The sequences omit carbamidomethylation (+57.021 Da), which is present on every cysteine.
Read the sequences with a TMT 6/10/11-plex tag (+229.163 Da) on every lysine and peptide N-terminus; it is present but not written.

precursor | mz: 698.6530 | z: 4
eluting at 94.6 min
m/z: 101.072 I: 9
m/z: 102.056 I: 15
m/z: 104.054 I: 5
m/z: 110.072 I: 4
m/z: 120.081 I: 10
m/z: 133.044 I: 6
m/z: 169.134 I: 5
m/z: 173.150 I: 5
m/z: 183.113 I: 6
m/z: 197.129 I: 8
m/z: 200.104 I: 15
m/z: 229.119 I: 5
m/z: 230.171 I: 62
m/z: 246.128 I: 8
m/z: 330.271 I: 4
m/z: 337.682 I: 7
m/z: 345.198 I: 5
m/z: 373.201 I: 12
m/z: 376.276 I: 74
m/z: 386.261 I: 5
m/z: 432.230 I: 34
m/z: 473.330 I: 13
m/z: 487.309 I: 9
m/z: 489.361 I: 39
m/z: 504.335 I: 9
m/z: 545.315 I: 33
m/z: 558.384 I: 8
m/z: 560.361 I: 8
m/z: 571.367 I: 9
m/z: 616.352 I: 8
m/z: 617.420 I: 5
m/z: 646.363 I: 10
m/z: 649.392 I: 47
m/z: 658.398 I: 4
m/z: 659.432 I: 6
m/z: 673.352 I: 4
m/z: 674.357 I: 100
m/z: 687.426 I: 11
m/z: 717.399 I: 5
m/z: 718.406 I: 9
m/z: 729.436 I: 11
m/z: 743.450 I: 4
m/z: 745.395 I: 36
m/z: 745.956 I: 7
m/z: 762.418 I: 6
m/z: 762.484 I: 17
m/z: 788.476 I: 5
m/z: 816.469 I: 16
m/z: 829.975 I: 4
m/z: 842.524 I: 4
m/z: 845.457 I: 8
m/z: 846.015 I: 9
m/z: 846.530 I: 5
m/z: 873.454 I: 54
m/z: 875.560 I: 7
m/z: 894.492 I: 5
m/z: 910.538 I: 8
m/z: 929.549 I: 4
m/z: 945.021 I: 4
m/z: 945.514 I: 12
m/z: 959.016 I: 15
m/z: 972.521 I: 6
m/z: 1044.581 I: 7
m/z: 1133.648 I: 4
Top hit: SDLEAQVESLKEELLCLK
Posterior probability: 0.70
Competing matches: SDLEAQVESLKEELICLK (0.30)
Assignments, taking the likeliest candidate: 101.072 Imm-Q; 102.056 Imm-E; 133.044 Imm-C(cam); 200.104 int(AQ); 229.119 int(DL); 230.171 whole tag; 376.276 y1; 432.230 b2; 487.309 int(KE); 489.361 y2; 545.315 b3; 558.384 int(SLK); 616.352 int(KEE); 646.363 a4; 649.392 y3; 674.357 b4; 687.426 int(ESLK); 717.399 a5; 729.436 int(LKEE); 745.395 b5; 745.956 y8 2+; 762.484 y4; 829.975 b11 2+; 845.457 a6; 846.015 y10 2+; 873.454 b6; 875.560 y5; 894.492 b12 2+; 910.538 y11 2+; 959.016 b13 2+; 972.521 b7; 1133.648 y7

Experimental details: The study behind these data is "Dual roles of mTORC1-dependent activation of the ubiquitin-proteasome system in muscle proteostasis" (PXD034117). Sample organism: Mus musculus. Recorded for this sample: material: skeletal muscle. The protease here was trypsin. For these measurements the instrument was Q Exactive HF.